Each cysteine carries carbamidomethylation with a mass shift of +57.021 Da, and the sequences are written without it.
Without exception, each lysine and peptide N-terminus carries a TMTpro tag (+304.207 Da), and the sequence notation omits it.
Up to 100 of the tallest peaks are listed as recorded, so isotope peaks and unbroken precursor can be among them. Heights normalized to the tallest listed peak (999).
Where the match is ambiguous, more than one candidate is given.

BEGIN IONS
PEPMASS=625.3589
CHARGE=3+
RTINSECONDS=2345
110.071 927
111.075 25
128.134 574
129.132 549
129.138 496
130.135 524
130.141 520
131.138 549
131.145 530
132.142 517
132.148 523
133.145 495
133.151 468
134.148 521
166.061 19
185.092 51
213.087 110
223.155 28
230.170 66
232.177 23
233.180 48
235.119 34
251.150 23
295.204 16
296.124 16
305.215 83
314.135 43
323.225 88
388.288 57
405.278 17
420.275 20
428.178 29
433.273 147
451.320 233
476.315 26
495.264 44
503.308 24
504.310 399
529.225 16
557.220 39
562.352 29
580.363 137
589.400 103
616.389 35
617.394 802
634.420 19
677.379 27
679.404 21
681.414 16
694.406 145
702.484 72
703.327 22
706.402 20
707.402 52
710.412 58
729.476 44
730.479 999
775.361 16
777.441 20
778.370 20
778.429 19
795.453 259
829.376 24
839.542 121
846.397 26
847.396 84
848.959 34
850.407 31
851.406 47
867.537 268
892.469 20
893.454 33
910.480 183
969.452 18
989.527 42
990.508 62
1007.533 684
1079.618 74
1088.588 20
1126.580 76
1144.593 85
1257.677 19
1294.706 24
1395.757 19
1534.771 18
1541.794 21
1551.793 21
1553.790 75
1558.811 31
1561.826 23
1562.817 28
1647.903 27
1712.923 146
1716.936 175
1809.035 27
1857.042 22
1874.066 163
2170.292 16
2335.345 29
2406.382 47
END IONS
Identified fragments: immonium H (110.071), immonium H isotope (111.075), reporter (128.134), reporter (129.132), reporter (129.138), reporter (130.135), reporter (130.141), reporter (131.138), reporter (131.145), reporter (132.142), reporter (132.148), reporter (133.145), reporter (133.151), reporter (134.148), int PD-CO (185.092), int PD (213.087), int LH-CO (223.155), int HP (235.119), int LH (251.150), int PDT-H2O (296.124), intact tag (305.215), int PDT (314.135), a1 (405.278), int PDTN (428.178), b1 (433.273), y1 (451.320), a2 (476.315), y6-H2O++ (495.264), b2 (504.310), int PDTNE (557.220), y2-H2O (562.352), y2 (580.363), a3 (589.400), b3 (617.394), y3-NH3 (677.379), y3 (694.406), a4 (702.484), b4 (730.479), y4-H2O (777.441), y4-NH3 (778.429), y4 (795.453), a5 (839.542), b5 (867.537), y5-H2O (892.469), y5-NH3 (893.454), y5 (910.480), y6-H2O (989.527), y6-NH3 (990.508), y6 (1007.533), b7 (1079.618), y7-H2O (1126.580), y7 (1144.593), y8 (1257.677), b9 (1294.706), p (1874.066)
Rank 1: QAILHPDTNEK
Estimated confidence: 99%
Chemical formula: C70[13C]14H138N18[15N]4O25
Calculated mass: 1873.0555 Da
Intensity explained: 88%
Bond coverage: 10 of 10
Protein: Sideroflexin-5 (Sfxn5, Q8CFD0)
Protein positions: 94-104
Order not fixed by the main ion series: none

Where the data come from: Species: Rattus norvegicus. Protein cleavage by trypsin. Instrument: Q Exactive HF.